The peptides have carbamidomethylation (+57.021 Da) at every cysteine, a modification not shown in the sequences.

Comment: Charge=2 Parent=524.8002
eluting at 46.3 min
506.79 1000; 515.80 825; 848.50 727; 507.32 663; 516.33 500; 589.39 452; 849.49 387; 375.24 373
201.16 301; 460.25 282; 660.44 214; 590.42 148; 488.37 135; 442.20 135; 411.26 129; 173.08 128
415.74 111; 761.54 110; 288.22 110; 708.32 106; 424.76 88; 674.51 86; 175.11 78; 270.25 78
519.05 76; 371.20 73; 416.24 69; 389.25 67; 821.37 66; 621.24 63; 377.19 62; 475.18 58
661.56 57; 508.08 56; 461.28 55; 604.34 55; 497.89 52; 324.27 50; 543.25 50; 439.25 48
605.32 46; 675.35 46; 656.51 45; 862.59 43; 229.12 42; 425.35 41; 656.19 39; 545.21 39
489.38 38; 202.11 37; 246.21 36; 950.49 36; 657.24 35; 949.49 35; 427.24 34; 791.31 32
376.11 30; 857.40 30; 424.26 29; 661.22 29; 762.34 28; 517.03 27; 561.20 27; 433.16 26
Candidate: VTSTATISLR
Assignment confidence: 0.99
Modified residues: none; Molecular formula: C44H81N13O16; Matched intensity: 57%; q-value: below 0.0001; Protein's organism: Prymnesium parvum; Order not shown by the fragments: S8-L9
Peaks accounted for:
a2 173.08
y1 175.11
b2 201.16
b3 or y2 288.22
b4-H2O 371.20
y3 375.24
y3 isotope 376.11
b4 389.25
y8-H2O++ 415.74
y8++ 424.76
b5-H2O 442.20
b5 460.25
b5 isotope 461.28
y4 488.37
y4 isotope 489.38
prec-H2O++ 515.80
b6-H2O 543.25
y5 589.39
y5 isotope 590.42
y6 660.44
b7 674.51
b7 isotope 675.35
y7 761.54
y8 848.50
y8 isotope 849.49
y9 949.49

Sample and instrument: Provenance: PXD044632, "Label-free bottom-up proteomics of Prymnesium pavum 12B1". The sample analysed here came from Prymnesium parvum. The sample: strain: 12B1; material: lyophilized cell pellet; extract: tryptic peptides (urea/SDS lysate). Proteins were subjected to digestion with trypsin. Acquired on Orbitrap Fusion with CID. Fragment m/z values are accurate only to about 0.5.